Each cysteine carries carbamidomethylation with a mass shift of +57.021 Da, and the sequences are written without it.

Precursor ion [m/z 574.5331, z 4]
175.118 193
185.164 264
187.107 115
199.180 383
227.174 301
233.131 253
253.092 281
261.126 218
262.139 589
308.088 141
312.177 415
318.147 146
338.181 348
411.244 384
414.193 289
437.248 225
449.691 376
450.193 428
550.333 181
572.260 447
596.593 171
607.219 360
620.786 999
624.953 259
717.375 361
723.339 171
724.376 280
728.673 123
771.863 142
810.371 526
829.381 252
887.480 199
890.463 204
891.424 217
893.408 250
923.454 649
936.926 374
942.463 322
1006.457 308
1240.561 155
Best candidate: ISHVINYDIPHDTESYVHR [high]
Modified residues: none; Formula: C102H151N29O32; Calculated mass: 2294.1080 Da; Precursor mass error: -2.0 ppm; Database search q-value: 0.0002
Fragment ions: 175.118 -> y(1), 312.177 -> y(2), 411.244 -> y(3), 891.424 -> y(7), 1006.457 -> y(8), 572.260 -> y(9)++, 1240.561 -> y(10), 620.786 -> y(10)++, 414.193 -> y(10)+++, 338.181 -> b(3), 437.248 -> b(4), 550.333 -> b(5), 942.463 -> b(8)

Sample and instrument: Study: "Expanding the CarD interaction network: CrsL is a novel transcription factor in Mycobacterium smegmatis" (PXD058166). The sample was obtained from Mycolicibacterium smegmatis. Sample details: material: cells; genotype: CarD-FLAG; treatment: anhydrotetracycline induction; dose: 1 ng/mL anhydrotetracycline; time: stationary phase (24 h); medium: Middlebrook 7H9 with 0.2% glycerol and 0.05% Tween 80; extract: anti-FLAG immunoprecipitation eluate. Protease for the digest: trypsin. Spectra were recorded on Orbitrap Fusion Lumos using HCD fragmentation.